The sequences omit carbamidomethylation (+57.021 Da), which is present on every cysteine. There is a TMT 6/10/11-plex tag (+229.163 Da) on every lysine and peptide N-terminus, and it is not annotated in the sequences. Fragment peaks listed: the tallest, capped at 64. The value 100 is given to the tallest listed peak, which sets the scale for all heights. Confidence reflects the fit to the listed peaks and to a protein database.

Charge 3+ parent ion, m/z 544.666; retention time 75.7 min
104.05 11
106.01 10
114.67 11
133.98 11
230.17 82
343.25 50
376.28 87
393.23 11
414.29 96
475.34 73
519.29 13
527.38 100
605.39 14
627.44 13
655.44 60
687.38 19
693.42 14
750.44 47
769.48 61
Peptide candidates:
1) LALQNIGSMVK (confidence 99%)
Formula: C67[13C]8H132N16[15N]2O19S
Calculated mass: 1630.9846 Da
Backbone bonds with an ion: 9 of 10
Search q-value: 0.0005
Source protein: Glycine N-methyltransferase (gnmt, Q6P607)
Precursor neutral mass: 1630.976 Da
What each peak is: 527.38 [b(3)], 414.29 [b(2)], 376.28 [y(1)], 230.17 [tag ion], 475.34 [y(2)], 769.48 [b(5)], 655.44 [b(4)], 343.25 [b(1)], 750.44 [y(5)], 693.42 [y(4)], 627.44 [a(4)], 104.05 [immonium M]

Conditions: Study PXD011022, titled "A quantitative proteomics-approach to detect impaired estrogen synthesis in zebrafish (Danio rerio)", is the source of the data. The analysed material came from Danio rerio. Recorded for this sample: material: liver; time: 21 days exposure. Protease used: trypsin. The mass spectrometer was Q Exactive.